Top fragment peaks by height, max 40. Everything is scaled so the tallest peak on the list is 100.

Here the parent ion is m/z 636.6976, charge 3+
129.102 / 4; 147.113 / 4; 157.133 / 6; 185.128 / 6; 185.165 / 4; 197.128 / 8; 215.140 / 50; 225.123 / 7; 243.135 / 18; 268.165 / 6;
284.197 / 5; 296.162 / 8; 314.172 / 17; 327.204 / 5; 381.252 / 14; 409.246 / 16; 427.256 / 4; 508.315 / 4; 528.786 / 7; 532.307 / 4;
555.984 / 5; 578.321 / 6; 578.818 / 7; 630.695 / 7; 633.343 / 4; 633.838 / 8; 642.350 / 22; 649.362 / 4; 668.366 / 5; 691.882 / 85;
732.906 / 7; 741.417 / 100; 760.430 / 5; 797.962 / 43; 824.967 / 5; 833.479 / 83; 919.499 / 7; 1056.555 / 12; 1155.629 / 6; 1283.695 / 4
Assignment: ELALVVQVHNRPEYLK
Confidence in the match: 0.99
Could also be: nothing close
Elemental formula: C87H142N24O24
Theoretical neutral mass: 1907.0629 Da
Explained intensity: 93%
Bond coverage: 10 of 15
Annotation:
y1-H2O 129.10
y1 147.11
internal LA-CO 157.13
internal LA 185.13
a2 215.14
b2-H2O 225.12
b2 243.14
internal ALV 284.20
b3-H2O 296.16
b3 314.17
internal VVQ 327.20
b4-H2O 409.25
b4 427.26
b5-H2O 508.32
y8++ 528.79
y13+++ 532.31
y14+++ 555.98
y9++ 578.32
y9++ isotope 578.82
p-H2O+++ 630.70
y10-H2O++ 633.34
y10-NH3++ 633.84
y10++ 642.35
y5 649.36
y11++ 691.88
y12-NH3++ 732.91
y12++ 741.42
y13++ 797.96
y14-NH3++ 824.97
y14++ 833.48
y7 919.50
y8 1056.56
y9 1155.63
y10 1283.70

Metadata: Proteins were cut into peptides with trypsin. Spectra were recorded on Orbitrap Fusion Lumos using HCD fragmentation.